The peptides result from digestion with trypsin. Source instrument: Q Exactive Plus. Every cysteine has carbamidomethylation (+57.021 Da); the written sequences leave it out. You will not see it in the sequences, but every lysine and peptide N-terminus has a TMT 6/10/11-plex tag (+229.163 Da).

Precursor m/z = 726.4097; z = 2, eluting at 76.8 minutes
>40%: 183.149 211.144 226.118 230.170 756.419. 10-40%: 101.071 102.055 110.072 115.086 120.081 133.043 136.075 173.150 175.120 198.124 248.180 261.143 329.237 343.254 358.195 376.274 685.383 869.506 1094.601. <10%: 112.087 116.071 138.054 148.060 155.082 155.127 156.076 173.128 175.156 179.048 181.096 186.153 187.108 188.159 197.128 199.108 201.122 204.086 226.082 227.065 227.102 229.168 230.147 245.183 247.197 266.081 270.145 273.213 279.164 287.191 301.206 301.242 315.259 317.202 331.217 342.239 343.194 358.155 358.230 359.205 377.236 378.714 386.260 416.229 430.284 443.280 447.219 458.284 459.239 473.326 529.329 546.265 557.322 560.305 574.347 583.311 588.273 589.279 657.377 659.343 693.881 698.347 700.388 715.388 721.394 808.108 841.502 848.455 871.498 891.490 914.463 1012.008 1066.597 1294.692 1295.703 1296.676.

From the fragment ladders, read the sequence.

In neutral form, the 2+ precursor at m/z 726.4097 has a mass of 1450.805 Da.

y series, reading in from the C-terminus, initial value water plus a proton (19.018):
y1 148.060: +129.042 = E
y2 261.143: +113.083 = L/I
y3 358.195: +97.052 = P
y5 583.311: +225.116 = a gap that fits P + Q (order open)
What remains between the final y ion and the whole peptide (MH+)? 868.50 = residues not identified by this step

Stepping through the b ions from the N-terminus, beginning from a proton (1.007):
b1 329.237: +328.230 = V with the terminal +229.16
b2 443.280: +114.043 = N
b3 557.322: +114.042 = N
b4 685.383: +128.061 = Q
b5 756.419: +71.036 = A
b6 869.506: +113.087 = L/I
b8 1094.601: +225.095 = a gap that fits P + Q (order open)
The last b ion falls 339.20 short of MH+ minus water, which corresponds to residues not identified by this step

These steps get as far as VNNQAL[225.095]PLE, leaving the gaps open. Mass does not tell L from I, so L stands for either.

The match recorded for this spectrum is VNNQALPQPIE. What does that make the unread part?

225.095 Da is PQ, whose residues add up to 225.111.
Calculated mass 1450.798 Da; observed 1450.805 Da.

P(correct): 0.99
Fragment ions: 148.060 -> y1; 261.143 -> y2; 358.195 -> y3; 583.311 -> y5; 329.237 -> b1; 443.280 -> b2; 557.322 -> b3; 685.383 -> b4; 756.419 -> b5; 869.506 -> b6; 1094.601 -> b8; 301.242 -> a1; 529.329 -> a3; 841.502 -> a6; 101.071 -> immonium Q; 102.055 -> immonium E; 230.170 -> tag ion